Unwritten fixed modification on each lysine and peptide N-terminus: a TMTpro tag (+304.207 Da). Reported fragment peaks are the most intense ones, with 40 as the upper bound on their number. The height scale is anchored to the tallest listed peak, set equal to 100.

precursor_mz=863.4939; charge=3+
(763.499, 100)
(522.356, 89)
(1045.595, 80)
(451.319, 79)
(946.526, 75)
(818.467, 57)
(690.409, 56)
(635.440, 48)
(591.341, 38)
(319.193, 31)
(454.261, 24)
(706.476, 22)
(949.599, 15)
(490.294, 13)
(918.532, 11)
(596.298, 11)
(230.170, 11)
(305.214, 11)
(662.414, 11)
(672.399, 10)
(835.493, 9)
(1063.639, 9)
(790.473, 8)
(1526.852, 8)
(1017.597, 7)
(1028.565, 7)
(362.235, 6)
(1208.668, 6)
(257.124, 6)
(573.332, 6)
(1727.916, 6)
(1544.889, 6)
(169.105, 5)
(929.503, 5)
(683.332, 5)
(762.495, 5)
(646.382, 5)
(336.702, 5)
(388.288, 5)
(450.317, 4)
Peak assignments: 362.235 -> b1 +G, 490.294 -> b2 +Q, 591.341 -> b3 +T, 690.409 -> b4 +V, 818.467 -> b5 +Q, 946.526 -> b6 +Q, 1045.595 -> b7 +V, 1208.668 -> b8 +Y, 1526.852 -> y12-NH3, 573.332 -> b3-H2O, 672.399 -> b4-H2O, 929.503 -> b6-NH3, 1028.565 -> b7-NH3, 662.414 -> a4, 790.473 -> a5, 918.532 -> a6, 1017.597 -> a7, 257.124 -> internal QQ, 305.214 -> whole tag
Rank 1: GQTVQQVYNAVGALAKAVY
Probability correct: 90%
Close rivals: none close
Elemental formula: C105[13C]14H192N26[15N]4O33; Calculated monoisotopic mass: 2587.4619 Da; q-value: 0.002; Measured neutral mass: 2587.460 Da

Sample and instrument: Taxonomy: Mus musculus. Recorded for this sample: strain: C57BL/6J; genotype: wild type; mixed in run: ages 6, 15, 24 and 30 months. Enzymatic digestion was performed using trypsin. Measurements were performed with Orbitrap Fusion Lumos as the instrument.